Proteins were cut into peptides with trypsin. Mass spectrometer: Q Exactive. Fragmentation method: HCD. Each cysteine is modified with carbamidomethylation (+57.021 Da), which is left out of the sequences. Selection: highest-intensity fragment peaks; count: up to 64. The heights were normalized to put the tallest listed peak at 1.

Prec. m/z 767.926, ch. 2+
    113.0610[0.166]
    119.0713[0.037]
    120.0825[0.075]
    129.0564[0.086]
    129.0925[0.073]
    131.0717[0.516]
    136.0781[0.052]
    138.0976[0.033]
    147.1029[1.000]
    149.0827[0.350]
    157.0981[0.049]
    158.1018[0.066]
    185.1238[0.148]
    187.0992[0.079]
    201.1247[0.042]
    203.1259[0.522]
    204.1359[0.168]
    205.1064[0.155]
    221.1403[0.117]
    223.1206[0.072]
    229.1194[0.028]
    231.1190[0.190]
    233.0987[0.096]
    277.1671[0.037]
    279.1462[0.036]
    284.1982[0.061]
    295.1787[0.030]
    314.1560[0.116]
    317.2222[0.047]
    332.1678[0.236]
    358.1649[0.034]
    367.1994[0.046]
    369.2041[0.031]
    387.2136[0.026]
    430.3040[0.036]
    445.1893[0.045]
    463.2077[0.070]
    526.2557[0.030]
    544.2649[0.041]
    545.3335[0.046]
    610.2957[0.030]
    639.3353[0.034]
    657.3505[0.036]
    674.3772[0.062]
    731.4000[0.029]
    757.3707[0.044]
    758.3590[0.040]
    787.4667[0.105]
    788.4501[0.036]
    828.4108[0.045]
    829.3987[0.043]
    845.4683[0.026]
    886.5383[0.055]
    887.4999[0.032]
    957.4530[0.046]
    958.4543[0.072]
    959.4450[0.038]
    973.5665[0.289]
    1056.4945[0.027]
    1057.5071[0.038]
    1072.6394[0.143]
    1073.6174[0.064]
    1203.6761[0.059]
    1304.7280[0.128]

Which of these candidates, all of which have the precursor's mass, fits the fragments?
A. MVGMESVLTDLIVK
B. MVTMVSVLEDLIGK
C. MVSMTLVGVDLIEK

Candidate B. The b and y ion matches total 2 for A, 14 for B and 2 for C.

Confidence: firm
Identified fragments: 203.13 (a2), 204.14 (y2), 231.12 (b2), 284.20 (internal LIG), 314.16 (b3-H2O), 317.22 (y3), 332.17 (b3), 358.16 (internal LED), 430.30 (y4), 463.21 (b4), 544.26 (b5-H2O), 545.33 (y5), 657.35 (y6-NH3), 674.38 (y6), 787.47 (y7), 886.54 (y8), 973.57 (y9), 1072.64 (y10), 1203.68 (y11), 1304.73 (y12)